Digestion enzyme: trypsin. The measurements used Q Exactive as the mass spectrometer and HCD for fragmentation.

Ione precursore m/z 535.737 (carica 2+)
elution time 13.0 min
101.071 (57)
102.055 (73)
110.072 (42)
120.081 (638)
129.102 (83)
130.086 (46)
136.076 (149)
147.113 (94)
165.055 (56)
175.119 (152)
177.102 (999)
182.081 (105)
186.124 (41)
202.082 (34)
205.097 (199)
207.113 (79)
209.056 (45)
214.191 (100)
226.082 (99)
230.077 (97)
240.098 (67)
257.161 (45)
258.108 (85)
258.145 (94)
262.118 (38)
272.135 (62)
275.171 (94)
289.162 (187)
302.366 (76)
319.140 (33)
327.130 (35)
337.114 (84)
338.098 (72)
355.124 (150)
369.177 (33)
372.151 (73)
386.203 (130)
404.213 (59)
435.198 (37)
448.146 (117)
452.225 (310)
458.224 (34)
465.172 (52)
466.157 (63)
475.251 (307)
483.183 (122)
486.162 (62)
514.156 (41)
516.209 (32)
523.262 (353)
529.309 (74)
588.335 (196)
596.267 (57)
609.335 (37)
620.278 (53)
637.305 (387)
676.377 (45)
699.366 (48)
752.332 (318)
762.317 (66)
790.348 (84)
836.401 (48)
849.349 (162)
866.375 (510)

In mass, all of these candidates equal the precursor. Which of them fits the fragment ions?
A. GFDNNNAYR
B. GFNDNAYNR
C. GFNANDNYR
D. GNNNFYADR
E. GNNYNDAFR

Option: B; peptide: GFNDNAYNR. Matching b and y ions: 5 for A, 9 for B, 6 for C, 1 for D and 1 for E.

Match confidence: near certain
Interpreted peaks: 175.12 -> y_1 +R; 289.16 -> y_2 +N; 452.23 -> y_3 +Y; 523.26 -> y_4 +A; 637.31 -> y_5 +N; 752.33 -> y_6 +D; 866.38 -> y_7 +N; 205.10 -> b_2 +GF; 319.14 -> b_3 +N; 272.14 -> y_2-17; 435.20 -> y_3-17; 620.28 -> y_5-17; 849.35 -> y_7-17; 177.10 -> a_2; 202.08 -> internal ND-28; 230.08 -> internal ND; 262.12 -> internal FN; 120.08 -> F immonium; 136.08 -> Y immonium